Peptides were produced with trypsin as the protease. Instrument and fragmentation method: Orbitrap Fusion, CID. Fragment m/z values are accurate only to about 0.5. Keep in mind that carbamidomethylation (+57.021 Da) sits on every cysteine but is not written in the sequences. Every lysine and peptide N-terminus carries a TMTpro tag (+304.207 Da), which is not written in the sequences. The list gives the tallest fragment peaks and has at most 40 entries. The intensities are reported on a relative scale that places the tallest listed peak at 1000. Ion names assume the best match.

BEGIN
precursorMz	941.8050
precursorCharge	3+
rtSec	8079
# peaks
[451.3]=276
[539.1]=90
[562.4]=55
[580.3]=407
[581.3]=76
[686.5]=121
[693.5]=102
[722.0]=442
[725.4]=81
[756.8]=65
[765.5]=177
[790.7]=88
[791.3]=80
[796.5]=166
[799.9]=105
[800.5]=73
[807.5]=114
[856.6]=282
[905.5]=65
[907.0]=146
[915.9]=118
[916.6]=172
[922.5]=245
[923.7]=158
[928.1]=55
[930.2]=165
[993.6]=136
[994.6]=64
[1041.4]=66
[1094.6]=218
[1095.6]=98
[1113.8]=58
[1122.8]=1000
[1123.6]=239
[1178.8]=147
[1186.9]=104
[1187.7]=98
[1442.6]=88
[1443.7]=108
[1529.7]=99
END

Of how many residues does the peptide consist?
Residue count: 20.

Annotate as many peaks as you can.
ion	m/z
y1 +K	451.3
y2 +E	580.3
y3 +L	693.5
y4 +N	807.5
y5 +D	922.5
y6 +A	993.6
y7 +T	1094.6
y19^2	1178.8
b3 +YAW	725.4
b4 +A	796.5
b9^2	686.5
b10 +A	1442.6
b10^2	722.0
b11 +S	1529.7
b11^2	765.5
b14^2 +SLT	915.9
b18^2	1122.8
b19^2 +E	1186.9
y2-H2O	562.4
y5-NH3	905.5
b12-H2O^2	799.9
b13-H2O^2	856.6
y2 iso1	581.3
y5 iso1	923.7
y6 iso1	994.6
y7 iso1	1095.6

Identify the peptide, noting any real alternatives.
YAWASEEDDASSLTADNLEK [very strong]